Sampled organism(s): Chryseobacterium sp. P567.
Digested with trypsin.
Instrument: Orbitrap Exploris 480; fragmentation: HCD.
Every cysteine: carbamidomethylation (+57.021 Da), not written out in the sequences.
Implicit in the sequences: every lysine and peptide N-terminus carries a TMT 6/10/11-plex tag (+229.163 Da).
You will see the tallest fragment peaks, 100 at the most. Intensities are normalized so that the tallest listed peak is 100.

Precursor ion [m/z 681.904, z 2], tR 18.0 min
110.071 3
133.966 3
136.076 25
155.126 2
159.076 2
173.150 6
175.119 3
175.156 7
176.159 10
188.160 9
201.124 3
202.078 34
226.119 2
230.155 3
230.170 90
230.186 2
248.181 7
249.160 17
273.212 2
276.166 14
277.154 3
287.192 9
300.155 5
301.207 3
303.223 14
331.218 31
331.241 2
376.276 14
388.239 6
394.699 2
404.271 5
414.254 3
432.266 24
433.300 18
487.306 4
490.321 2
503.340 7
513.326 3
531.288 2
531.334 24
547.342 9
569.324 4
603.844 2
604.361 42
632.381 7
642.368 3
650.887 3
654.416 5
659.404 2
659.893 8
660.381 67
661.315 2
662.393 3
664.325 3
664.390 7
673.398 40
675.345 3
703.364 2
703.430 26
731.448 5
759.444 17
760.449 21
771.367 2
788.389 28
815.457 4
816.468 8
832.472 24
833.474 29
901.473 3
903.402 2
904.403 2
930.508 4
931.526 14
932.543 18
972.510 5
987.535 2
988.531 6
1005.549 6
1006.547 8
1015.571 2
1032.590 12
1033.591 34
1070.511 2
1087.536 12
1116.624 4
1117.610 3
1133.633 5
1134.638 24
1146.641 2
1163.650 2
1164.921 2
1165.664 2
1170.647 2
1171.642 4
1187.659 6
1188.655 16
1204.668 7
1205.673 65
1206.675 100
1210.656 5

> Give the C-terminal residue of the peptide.
Lysine (K)

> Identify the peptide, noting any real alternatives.
TTVEVGNGK, near certain

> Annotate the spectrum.
mz,ion
230.170,whole tag
660.381,b4
604.361,y4
331.218,b1
703.430,y5
432.266,b2
531.334,b3
832.472,y6
433.300,y2
759.444,b5
376.276,y1
303.223,a1
1032.590,y8
547.342,y3
816.468,b6
632.381,a4
503.340,a3
731.448,a5
404.271,a2
930.508,b7
414.254,b2-18
513.326,b3-18
642.368,b4-18
1015.571,y8-17
987.535,b8

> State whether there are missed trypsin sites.
None.

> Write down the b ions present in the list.
b1, b2, b3, b4, b5, b6, b7 and b8.